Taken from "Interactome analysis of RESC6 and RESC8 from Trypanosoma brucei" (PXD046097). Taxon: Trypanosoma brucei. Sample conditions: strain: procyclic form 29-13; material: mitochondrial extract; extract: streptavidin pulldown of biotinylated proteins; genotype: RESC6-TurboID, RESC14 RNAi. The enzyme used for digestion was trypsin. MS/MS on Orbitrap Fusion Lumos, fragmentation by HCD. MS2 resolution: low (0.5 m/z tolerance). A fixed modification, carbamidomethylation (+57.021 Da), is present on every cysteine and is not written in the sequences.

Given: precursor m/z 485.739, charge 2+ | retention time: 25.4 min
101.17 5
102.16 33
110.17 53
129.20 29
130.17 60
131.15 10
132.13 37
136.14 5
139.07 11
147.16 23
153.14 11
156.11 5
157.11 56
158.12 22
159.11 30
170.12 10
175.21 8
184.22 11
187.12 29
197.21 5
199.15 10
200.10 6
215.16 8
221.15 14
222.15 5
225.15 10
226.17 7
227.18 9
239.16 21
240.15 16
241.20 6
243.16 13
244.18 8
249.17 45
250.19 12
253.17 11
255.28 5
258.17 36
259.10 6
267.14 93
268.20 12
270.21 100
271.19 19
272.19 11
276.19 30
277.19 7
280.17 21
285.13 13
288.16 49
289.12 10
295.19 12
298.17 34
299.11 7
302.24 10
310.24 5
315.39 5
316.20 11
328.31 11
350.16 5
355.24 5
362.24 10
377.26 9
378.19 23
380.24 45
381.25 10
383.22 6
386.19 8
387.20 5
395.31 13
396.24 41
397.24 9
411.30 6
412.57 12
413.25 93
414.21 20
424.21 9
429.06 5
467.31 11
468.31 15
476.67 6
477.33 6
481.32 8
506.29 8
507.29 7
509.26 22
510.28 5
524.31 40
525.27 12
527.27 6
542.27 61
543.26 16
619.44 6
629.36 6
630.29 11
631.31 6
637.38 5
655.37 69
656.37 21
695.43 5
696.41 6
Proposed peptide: EWIEHEK
Reliability: high, 99%
PTMs: none | Formula: C44H63N11O14 | Theoretical neutral mass: 969.4556 Da | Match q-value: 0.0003 | Precursor neutral mass: 969.463 Da | Order taken from the database: E1-W2
Marked peaks: a1 at 102.16, immonium H at 110.17, y1 at 147.16, immonium W at 159.11, y2 at 276.19, a2 at 288.16, b2-H2O at 298.17, b2 at 316.20, y5++ at 328.31, b3-H2O at 411.30, y3 at 413.25, y3 M+1 at 414.21, y4 at 542.27, y4 M+1 at 543.26, y5-H2O at 637.38, y5 at 655.37, y5 M+1 at 656.37, b5 at 695.43